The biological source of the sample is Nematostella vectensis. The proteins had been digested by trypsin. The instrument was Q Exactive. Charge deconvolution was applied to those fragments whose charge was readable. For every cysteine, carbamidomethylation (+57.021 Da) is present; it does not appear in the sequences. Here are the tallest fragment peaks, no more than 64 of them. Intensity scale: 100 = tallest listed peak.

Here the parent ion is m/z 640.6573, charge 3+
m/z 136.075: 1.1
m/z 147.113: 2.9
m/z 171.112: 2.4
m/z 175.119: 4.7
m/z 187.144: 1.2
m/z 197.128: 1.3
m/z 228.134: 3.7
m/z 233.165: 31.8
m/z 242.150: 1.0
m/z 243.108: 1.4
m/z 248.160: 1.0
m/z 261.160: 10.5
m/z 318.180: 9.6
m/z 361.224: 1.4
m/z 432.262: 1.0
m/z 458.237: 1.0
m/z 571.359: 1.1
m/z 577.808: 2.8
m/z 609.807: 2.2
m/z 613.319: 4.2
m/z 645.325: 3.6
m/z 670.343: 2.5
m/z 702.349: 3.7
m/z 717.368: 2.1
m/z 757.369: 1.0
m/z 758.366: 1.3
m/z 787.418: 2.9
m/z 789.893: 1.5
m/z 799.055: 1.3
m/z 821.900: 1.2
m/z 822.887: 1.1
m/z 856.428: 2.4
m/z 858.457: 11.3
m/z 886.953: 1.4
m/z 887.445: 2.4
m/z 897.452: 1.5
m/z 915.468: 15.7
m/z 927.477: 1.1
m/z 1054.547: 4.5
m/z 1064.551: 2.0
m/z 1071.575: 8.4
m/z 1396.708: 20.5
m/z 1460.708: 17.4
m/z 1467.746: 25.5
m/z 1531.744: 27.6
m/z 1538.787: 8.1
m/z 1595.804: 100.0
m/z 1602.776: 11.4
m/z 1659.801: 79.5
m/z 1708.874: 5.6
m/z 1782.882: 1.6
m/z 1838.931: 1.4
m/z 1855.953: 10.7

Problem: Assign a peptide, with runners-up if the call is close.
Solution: FLGAAGNAM(+15.99)PTSCVPVRR
Reliability: 0.99
Competing matches: -

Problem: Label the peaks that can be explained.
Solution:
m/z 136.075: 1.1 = n/a
m/z 147.113: 2.9 = n/a
m/z 171.112: 2.4 = int. LG
m/z 175.119: 4.7 = y1
m/z 187.144: 1.2 = n/a
m/z 197.128: 1.3 = int. VP
m/z 228.134: 3.7 = n/a
m/z 233.165: 31.8 = a2
m/z 242.150: 1.0 = int. LGA
m/z 243.108: 1.4 = int. AGN
m/z 248.160: 1.0 = n/a
m/z 261.160: 10.5 = b2
m/z 318.180: 9.6 = b3
m/z 361.224: 1.4 = n/a
m/z 432.262: 1.0 = n/a
m/z 458.237: 1.0 = n/a
m/z 571.359: 1.1 = n/a
m/z 577.808: 2.8 = y10-CH4SO²⁺
m/z 609.807: 2.2 = y10²⁺
m/z 613.319: 4.2 = n/a
m/z 645.325: 3.6 = y11²⁺
m/z 670.343: 2.5 = n/a
m/z 702.349: 3.7 = b8
m/z 717.368: 2.1 = n/a
m/z 757.369: 1.0 = y14-H2O²⁺
m/z 758.366: 1.3 = n/a
m/z 787.418: 2.9 = n/a
m/z 789.893: 1.5 = n/a
m/z 799.055: 1.3 = n/a
m/z 821.900: 1.2 = y16-NH3²⁺
m/z 822.887: 1.1 = n/a
m/z 856.428: 2.4 = n/a
m/z 858.457: 11.3 = n/a
m/z 886.953: 1.4 = y17²⁺
m/z 887.445: 2.4 = n/a
m/z 897.452: 1.5 = n/a
m/z 915.468: 15.7 = n/a
m/z 927.477: 1.1 = n/a
m/z 1054.547: 4.5 = y9-NH3
m/z 1064.551: 2.0 = n/a
m/z 1071.575: 8.4 = y9
m/z 1396.708: 20.5 = y13-CH4SO
m/z 1460.708: 17.4 = y13
m/z 1467.746: 25.5 = y14-CH4SO
m/z 1531.744: 27.6 = y14
m/z 1538.787: 8.1 = y15-CH4SO
m/z 1595.804: 100.0 = y16-CH4SO
m/z 1602.776: 11.4 = y15
m/z 1659.801: 79.5 = y16
m/z 1708.874: 5.6 = n/a
m/z 1782.882: 1.6 = n/a
m/z 1838.931: 1.4 = n/a
m/z 1855.953: 10.7 = n/a